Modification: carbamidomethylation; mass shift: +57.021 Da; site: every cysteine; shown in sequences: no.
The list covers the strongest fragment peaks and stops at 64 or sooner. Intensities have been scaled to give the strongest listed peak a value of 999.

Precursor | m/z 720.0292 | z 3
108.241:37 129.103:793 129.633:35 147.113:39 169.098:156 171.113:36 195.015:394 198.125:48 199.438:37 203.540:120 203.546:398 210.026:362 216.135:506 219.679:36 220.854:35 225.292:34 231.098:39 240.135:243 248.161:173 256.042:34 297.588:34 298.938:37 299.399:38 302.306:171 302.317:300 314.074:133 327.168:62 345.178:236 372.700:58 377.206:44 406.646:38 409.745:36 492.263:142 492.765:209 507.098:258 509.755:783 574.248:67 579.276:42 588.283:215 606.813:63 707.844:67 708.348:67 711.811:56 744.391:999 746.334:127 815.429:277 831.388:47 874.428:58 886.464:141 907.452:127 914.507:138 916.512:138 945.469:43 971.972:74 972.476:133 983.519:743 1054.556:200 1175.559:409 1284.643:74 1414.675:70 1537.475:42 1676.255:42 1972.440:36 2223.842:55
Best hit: SKEGGDATKTEAPAAPAAQETK 99%
PTMs: none; Formula: C89H148N26O36; Cleavages seen: 13 of 21; From protein: Brain acid soluble protein 1 (BASP1, P80724); Position in protein: 142-163; Species: Bos taurus; Observed mass: 2157.066 Da; Stretches of unproven order: S1-K2, G4-D6, A7-T8, T10-E11, P16-Q19
Peak assignments: 129.103: y1-H2O+, 147.113: y1+, 169.098: AP internal, 198.125: b2-H2O+, 216.135: b2+, 231.098: TE internal, 240.135: APA internal, 248.161: y2+, 327.168: b3-H2O+, 345.178: b3+, 372.700: y7++, 377.206: y3+, 492.263: y10++, 574.248: b6+, 579.276: b12-H2O++, 588.283: b12++, 707.844: b15++, 708.348: b15++ iso1, 744.391: y7+, 746.334: b8+, 815.429: y8+, 874.428: b9+, 886.464: y9+, 907.452: y19++, 971.972: y20++, 972.476: y20++ iso1, 983.519: y10+, 1054.556: y11+, 1175.559: b12+, 1284.643: y13+, 1414.675: b15+

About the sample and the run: The sample is from Bos taurus. Experimental condition: material: in vitro matured oocytes (pool of 200). The proteins underwent trypsin digestion. Acquisition was done on Q Exactive.